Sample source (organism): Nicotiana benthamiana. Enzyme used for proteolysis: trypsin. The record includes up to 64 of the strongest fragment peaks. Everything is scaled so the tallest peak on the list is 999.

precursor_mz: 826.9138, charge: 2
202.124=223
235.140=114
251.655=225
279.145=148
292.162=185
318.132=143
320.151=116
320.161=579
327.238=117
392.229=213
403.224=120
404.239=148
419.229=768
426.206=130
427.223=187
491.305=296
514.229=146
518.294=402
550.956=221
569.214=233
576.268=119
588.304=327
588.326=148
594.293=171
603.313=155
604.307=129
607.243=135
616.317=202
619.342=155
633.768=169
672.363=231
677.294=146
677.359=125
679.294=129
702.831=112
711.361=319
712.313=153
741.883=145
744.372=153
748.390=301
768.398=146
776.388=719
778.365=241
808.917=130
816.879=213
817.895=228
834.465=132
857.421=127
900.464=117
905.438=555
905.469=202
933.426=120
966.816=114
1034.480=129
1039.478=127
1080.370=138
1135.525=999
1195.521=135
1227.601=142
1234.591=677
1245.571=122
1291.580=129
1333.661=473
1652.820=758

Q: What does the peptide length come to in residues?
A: A total of 15 residues.

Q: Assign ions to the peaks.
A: a3 292.162, internal EST 318.132, b3 320.161, y3 403.224, b4 419.229, b5 518.294, y5 588.304, b6 619.342, b7 748.390, y7 776.388, parent-H2O++ 817.895, y8 905.438, y9 1034.480, y10 1135.525, y11 1234.591, y12 1333.661, parent 1652.820

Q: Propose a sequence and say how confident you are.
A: YGVVVTEESTGQVER (very high, 99%)

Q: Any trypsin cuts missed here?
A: There are none.

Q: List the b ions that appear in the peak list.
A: b3, b4, b5, b6 and b7.

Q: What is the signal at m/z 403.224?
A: m/z: 403.224 | Ion: y3 | Description: the last 3 residues (VER), charge 1+

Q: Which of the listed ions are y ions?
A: y3, y5, y7, y8, y9, y10, y11 and y12.